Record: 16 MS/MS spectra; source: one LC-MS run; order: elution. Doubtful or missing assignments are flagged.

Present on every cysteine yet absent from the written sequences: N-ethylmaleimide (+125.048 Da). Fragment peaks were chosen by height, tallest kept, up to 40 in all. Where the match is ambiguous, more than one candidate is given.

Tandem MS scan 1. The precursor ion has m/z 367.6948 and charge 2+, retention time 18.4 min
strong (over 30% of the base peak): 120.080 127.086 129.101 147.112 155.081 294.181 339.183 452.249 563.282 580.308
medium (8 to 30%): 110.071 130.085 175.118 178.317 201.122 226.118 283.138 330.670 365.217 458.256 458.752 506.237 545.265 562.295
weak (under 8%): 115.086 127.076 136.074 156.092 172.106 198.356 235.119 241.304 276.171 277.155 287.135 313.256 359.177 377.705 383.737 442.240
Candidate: GPQSAFK
Posterior probability: 0.95
Calculated monoisotopic mass: 733.3759 Da; Explained intensity: 78%; Measured neutral mass: 733.375 Da
Explained peaks: imm(F) (120.080), a2 (127.086), y1-H2O (129.101), y1-NH3 (130.085), y1 (147.112), b2 (155.081), PQ internal (226.118), y2-H2O (276.171), y2-NH3 (277.155), b3 (283.138), QSA internal (287.135), y2 (294.181), y6-NH3²⁺ (330.670), y6²⁺ (339.183), precursor-NH3²⁺ (359.177), y3 (365.217), y4 (452.249), y5-H2O (562.295), y5-NH3 (563.282), y5 (580.308)

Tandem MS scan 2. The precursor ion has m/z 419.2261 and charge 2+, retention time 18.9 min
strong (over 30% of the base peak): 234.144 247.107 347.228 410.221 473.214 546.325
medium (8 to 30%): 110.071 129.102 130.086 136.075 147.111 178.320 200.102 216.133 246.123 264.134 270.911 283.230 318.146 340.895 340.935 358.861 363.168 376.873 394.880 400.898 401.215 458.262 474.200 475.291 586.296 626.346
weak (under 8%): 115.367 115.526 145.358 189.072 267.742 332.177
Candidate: QYAQISK
Posterior probability: 0.85
Calculated monoisotopic mass: 836.4392 Da; Explained intensity: 65%; Protein: 60S ribosomal protein l34 (FGENESH: predicted gene_1.465, A0A061AUV7); Position in protein: 61-67; Organism: Rhodotorula toruloides; Measured neutral mass: 836.438 Da
Explained peaks: y1-H2O (129.102), y1-NH3 (130.086), imm(Y) (136.075), y1 (147.111), AQ internal (200.102), y2-H2O (216.133), y2 (234.144), a2 (264.134), y3 (347.228), b3 (363.168), precursor-H2O²⁺ (410.221), y4-NH3 (458.262), b4-H2O (473.214), b4-NH3 (474.200), y4 (475.291), y5 (546.325), b5-H2O (586.296)

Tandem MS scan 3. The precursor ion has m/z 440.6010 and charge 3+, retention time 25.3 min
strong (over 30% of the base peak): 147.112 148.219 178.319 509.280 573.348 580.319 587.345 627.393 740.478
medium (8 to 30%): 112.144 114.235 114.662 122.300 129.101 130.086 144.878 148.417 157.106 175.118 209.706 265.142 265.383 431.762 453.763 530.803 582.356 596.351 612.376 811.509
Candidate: RPPSAALGRPGIK
Posterior probability: 0.99
Calculated monoisotopic mass: 1318.7834 Da; Explained intensity: 63%; Protein: CoA-transferase family III domain-containing protein (FGENESH: predicted gene_2.598, A0A0K3C9I9); Position in protein: 428-440; Organism: Rhodotorula toruloides; Measured neutral mass: 1318.781 Da
Explained peaks: y1-H2O (129.101), y1-NH3 (130.086), y1 (147.112), b9²⁺ (453.763), b5 (509.280), b11²⁺ (530.803), y12-H2O²⁺ (573.348), b6 (580.319), y12²⁺ (582.356), b12²⁺ (587.345), y6 (627.393), y7 (740.478), y8 (811.509)

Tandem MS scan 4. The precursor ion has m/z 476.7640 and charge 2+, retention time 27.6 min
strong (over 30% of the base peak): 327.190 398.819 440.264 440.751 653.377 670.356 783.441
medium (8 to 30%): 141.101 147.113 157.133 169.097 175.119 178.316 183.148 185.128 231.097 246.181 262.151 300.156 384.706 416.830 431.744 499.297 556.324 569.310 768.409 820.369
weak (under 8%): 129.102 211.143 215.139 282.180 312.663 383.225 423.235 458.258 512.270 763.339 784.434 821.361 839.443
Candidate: not identified
Measured neutral mass: 951.513 Da

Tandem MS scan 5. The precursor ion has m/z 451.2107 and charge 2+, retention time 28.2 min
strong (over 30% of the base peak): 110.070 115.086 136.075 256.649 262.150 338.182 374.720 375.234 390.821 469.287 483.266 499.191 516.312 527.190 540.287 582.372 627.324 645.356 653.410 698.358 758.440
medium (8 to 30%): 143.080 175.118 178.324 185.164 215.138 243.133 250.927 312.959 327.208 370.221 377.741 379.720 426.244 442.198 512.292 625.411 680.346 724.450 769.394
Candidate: (-17.03)-QDYHLSR
Posterior probability: 0.80
Measured neutral mass: 900.407 Da
Explained peaks: imm(H) (110.070), imm(Y) (136.075), y1 (175.118), y4²⁺ (256.649), y2 (262.150), y5²⁺ (338.182), y3 (375.234), a4 (499.191), y4 (512.292), b4 (527.190)
Likely also present: RAAAVLAASGGGPPR (3+), giving b4 (370.221), y4 (426.244), b5 (469.287), y5 (483.266), y6 (540.287), b6 (582.372), b7 (653.410), y8 (698.358), y9 (769.394)

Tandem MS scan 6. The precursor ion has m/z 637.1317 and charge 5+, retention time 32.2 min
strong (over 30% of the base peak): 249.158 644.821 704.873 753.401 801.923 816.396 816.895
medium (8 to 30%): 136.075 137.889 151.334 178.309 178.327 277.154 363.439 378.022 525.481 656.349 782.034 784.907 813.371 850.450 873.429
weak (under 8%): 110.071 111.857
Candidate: HTAQLVQQHSASPPPPPPPSQQGQGAGLGRR
Posterior probability: 0.60
Measured neutral mass: 3180.622 Da
Explained peaks: imm(H) (110.071), b12²⁺ (644.821), y13²⁺ (656.349), y14²⁺ (704.873), y15²⁺ (753.401), y16²⁺ (801.923), y17²⁺ (850.450)

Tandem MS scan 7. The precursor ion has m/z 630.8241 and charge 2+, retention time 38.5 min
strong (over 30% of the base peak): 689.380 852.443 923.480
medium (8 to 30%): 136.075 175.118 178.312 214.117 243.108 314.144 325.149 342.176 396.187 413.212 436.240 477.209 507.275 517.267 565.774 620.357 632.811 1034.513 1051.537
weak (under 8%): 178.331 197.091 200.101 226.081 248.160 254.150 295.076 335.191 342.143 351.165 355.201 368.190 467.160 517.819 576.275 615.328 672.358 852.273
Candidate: not identified
Measured neutral mass: 1259.634 Da

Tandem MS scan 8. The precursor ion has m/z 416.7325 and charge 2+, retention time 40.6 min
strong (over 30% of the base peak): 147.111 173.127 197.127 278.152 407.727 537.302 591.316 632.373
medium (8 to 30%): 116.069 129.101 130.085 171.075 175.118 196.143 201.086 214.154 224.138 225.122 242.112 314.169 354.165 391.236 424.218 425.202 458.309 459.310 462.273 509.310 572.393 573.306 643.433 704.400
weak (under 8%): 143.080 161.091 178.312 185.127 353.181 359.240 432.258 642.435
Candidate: QLEALMK
Posterior probability: 0.90
Lower-ranked matches: QLEAIMK, probability 0.05
Leucine and isoleucine cannot be told apart here.
Calculated monoisotopic mass: 831.4524 Da; Explained intensity: 63%; Measured neutral mass: 831.450 Da
Explained peaks under the best match: y1-H2O (129.101), y1-NH3 (130.085), y1 (147.111), AL internal (185.127), EA internal (201.086), a2 (214.154), b2-H2O (224.138), b2-NH3 (225.122), y2 (278.152), LEA internal (314.169), b3-H2O (353.181), b3-NH3 (354.165), y3 (391.236), precursor-H2O²⁺ (407.727), b4-H2O (424.218), b4-NH3 (425.202), y4 (462.273), b5-H2O (537.302), y5-H2O (573.306), y5 (591.316), y6 (704.400)

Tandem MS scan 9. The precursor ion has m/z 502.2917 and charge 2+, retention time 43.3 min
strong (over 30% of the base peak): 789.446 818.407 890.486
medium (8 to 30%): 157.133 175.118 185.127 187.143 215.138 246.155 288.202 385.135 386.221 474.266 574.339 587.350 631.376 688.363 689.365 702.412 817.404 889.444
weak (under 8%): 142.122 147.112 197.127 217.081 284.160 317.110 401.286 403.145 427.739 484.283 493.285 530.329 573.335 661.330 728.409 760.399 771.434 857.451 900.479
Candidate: LTSATEIIR
Posterior probability: 0.99
Calculated monoisotopic mass: 1002.5710 Da; Explained intensity: 51%; Measured neutral mass: 1002.569 Da
Explained peaks: y1 (175.118), a2 (187.143), b2-H2O (197.127), b2 (215.138), b3-H2O (284.160), y2 (288.202), y7-H2O²⁺ (386.221), y3 (401.286), precursor-H2O²⁺ (493.285), y4 (530.329), y5 (631.376), y6 (702.412), y7-H2O (771.434), y7 (789.446), y8 (890.486)
Likely also present: LAEDVADLR (2+), giving b2 (185.127), y4 (474.266), y5 (573.335), y6 (688.363), y7 (817.404)

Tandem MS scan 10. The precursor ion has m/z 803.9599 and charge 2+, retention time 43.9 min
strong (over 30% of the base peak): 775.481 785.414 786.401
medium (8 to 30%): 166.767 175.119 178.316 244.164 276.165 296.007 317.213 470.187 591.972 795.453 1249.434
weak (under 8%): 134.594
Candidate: not identified
Measured neutral mass: 1605.905 Da

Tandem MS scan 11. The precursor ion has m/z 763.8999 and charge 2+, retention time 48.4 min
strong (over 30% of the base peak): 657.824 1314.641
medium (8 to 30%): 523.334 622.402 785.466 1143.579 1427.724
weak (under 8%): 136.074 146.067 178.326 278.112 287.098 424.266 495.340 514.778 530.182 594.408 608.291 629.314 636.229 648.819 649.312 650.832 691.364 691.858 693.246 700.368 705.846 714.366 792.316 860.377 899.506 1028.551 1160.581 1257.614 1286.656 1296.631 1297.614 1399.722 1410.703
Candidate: no peptide assigned
Measured neutral mass: 1525.785 Da

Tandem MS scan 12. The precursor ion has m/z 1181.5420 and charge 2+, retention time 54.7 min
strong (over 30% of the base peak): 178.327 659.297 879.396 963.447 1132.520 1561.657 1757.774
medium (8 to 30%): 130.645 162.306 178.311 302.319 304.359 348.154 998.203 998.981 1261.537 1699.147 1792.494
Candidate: TYTAPAPVANDEPQFTPEEER
Posterior probability: 0.90
Calculated monoisotopic mass: 2361.0761 Da; Explained intensity: 68%; Protein: IPT/TIG domain-containing protein (FGENESH: predicted gene_11.227, A0A0K3CN29); Position in protein: 542-562; Organism: Rhodotorula toruloides; Measured neutral mass: 2361.069 Da
Explained peaks: b3-H2O (348.154), y5 (659.297), y15²⁺ (879.396), y17²⁺ (963.447), y18²⁺ (998.981), y9 (1132.520), y10 (1261.537), y13 (1561.657), y15 (1757.774)

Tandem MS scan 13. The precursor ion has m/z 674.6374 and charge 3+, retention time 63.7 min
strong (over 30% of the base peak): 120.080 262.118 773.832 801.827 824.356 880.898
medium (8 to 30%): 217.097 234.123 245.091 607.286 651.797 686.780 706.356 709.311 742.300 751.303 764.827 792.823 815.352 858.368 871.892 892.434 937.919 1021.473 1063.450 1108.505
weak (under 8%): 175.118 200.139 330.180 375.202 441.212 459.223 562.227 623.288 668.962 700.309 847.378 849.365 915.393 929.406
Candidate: no confident match
Measured neutral mass: 2020.890 Da

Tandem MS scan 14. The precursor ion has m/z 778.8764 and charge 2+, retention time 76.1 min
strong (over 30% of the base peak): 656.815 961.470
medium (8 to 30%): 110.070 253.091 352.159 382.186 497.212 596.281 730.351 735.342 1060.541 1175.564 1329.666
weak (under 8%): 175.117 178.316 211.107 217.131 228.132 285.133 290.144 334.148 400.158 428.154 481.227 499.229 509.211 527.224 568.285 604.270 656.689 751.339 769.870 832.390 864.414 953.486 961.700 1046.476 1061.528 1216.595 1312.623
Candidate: no reliable match
Measured neutral mass: 1555.738 Da

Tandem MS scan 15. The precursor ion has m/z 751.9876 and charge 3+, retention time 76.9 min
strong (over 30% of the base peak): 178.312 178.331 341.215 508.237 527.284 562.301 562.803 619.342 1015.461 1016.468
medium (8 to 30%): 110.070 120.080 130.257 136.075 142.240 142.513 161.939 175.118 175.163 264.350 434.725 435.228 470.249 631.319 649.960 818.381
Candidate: unknown
Measured neutral mass: 2252.941 Da

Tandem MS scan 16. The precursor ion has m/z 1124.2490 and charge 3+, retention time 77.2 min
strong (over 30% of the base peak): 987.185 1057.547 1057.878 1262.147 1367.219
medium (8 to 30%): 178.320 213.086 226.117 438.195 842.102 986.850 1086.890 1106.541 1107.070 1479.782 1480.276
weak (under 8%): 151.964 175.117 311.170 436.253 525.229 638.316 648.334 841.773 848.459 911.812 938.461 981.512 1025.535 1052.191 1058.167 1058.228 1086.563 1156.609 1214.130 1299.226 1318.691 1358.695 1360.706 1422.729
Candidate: ISPDPQPLPNVPAVASTSFLSPTQASQRPPDR
Posterior probability: 0.60
Measured neutral mass: 3369.725 Da
Explained peaks: y1 (175.117), PNV internal (311.170), PQPL internal (436.253), PDPQ internal (438.195), b6 (638.316), PDPQPL internal (648.334), b8 (848.459), y30³⁺ (1057.547), y30³⁺ iso1 (1057.878), y31³⁺ (1086.563), y21²⁺ (1107.070), y22²⁺ (1156.609), y24²⁺ (1262.147), y25²⁺ (1318.691), y26-NH3²⁺ (1358.695), y26²⁺ (1367.219), y27-NH3²⁺ (1422.729), y28²⁺ (1479.782), y28²⁺ iso1 (1480.276)

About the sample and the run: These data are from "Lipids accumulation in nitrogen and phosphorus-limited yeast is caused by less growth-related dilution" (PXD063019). The study's record names Yarrowia lipolytica and Rhodotorula toruloides. The sample: strain: IFO0880; material: cells; method: label-free data-dependent acquisition, Orbitrap Fusion Lumos. Digestion of the proteins employed trypsin. The experiment used HCD for fragmentation.